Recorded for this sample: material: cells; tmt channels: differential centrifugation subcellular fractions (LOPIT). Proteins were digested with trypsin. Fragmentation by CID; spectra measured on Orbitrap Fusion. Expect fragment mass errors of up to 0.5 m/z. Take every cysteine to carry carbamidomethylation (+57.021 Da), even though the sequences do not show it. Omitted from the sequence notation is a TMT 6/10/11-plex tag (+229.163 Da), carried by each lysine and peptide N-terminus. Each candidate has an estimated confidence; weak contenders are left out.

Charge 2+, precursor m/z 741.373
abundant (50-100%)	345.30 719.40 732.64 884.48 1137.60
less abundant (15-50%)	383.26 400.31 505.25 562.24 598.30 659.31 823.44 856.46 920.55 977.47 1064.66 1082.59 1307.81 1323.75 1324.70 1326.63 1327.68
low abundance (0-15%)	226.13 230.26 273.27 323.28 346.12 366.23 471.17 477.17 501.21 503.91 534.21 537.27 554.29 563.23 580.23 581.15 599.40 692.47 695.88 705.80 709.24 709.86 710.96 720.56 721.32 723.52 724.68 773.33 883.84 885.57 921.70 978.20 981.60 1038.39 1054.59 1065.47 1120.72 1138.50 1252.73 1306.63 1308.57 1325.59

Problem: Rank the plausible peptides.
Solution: DCGPPQPTPQR
Reliability: 99%

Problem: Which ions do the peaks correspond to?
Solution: b6 (884.48), precursor-H2O++ (732.64), y10 (1137.60), b1 (345.30), b3 (562.24), y5 (598.30), y8 (920.55), b8 (1082.59), y9 (977.47), y3-NH3 (383.26), b2 (505.25), a6 (856.46), b4 (659.31), b10 (1307.81), y7 (823.44), y3 (400.31), b8-H2O (1064.66), a2 (477.17), b8-H2O isotope (1065.47), y10 isotope (1138.50), b3 isotope (563.23), a3 (534.21), b6 isotope (885.57), a8 (1054.59), y8 isotope (921.70), b7 (981.60), y5 isotope (599.40), y4 (501.21)